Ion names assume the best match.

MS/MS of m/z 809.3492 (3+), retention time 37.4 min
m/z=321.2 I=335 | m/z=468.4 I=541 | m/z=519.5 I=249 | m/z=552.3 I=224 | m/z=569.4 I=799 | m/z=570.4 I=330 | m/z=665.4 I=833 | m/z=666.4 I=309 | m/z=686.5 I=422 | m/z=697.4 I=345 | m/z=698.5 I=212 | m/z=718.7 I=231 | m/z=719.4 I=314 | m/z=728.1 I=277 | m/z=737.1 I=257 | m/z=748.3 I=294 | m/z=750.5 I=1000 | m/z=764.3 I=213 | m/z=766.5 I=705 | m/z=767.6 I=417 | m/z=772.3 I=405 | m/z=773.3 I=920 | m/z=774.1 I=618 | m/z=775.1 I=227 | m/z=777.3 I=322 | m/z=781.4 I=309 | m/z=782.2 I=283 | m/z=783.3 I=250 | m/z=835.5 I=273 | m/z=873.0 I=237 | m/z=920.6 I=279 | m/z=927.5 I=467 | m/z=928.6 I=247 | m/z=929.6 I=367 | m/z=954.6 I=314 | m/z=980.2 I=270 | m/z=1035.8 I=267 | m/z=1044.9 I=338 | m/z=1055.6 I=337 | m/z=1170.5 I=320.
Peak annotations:
321.2 → y3
468.4 → y4
569.4 → y5
697.4 → y6
927.5 → y8
1170.5 → y9
686.5 → y11++
737.1 → y12++
552.3 → b5
665.4 → b6
766.5 → b7
954.6 → b9
1055.6 → b10
750.5 → b13++
929.6 → b16++
980.2 → b17++
728.1 → y12-H2O++
835.5 → b8-H2O
519.5 → b10-H2O++
920.6 → b16-H2O++
570.4 → y5 iso1
666.4 → b6 iso1
767.6 → b7 iso1
928.6 → y8 iso1
Rank 1: HGDEIITSTTSNY[+79.9663]ETQTFSSK, probability 90%; or HGDEIITSTTS[+79.9663]NYETQTFSSK, probability 10%
The site of the modification is ambiguous.
Elemental formula: C99H153N26O43P; Matched intensity: 65%; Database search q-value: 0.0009; From protein: Pre-mRNA-processing-splicing factor 8 (PRPF8, Q6P2Q9); Location: 2050-2070; Measured neutral mass: 2425.026 Da; Order not fixed by the main ion series: H1-I5, S8-T9, S11-N12, E14-T15, S19-K21

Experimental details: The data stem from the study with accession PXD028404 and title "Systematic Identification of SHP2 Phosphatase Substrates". The origin of the sample is Homo sapiens. Experimental condition: strain: HEK293 SHP2 knockout; material: cells; genotype: SHP2 C459S/D425A substrate-trapping mutant; treatment: EGF; extract: global, PT66 phosphotyrosine antibody and PolyMAC enrichment. The enzyme used for digestion was trypsin. Note that the data were acquired on LTQ Orbitrap Velos with CID fragmentation. Low-resolution MS/MS; allow 0.5 m/z on fragment masses.